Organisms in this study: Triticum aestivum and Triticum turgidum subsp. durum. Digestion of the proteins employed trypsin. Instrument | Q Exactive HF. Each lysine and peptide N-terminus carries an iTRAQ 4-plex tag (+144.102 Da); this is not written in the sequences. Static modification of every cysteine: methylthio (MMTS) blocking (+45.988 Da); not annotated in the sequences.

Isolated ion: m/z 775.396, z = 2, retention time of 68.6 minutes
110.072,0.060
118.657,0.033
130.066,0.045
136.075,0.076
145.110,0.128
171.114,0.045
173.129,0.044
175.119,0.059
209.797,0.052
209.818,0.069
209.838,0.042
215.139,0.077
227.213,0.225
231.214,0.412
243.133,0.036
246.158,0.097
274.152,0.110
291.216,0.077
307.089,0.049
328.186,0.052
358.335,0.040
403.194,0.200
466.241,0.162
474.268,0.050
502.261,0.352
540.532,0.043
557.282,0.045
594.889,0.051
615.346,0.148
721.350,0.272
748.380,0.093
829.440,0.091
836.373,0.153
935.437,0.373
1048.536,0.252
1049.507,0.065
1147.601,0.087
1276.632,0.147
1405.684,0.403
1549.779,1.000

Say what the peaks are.
- 175.12: y1
- 721.35: y6
- 836.37: y7
- 935.44: y8
- 1048.54: y9
- 1147.60: y10
- 1276.63: y11
- 274.15: b1
- 403.19: b2
- 502.26: b3
- 615.35: b4
- 829.44: b6
- 307.09: y2-NH3
- 246.16: a1
- 474.27: a3
- 1549.78: precursor
- 328.19: internal IVD
- 145.11: intact tag

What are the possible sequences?
* EEVIVDLVGQCR (99%)

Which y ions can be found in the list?
y1, y6, y7, y8, y9, y10 and y11.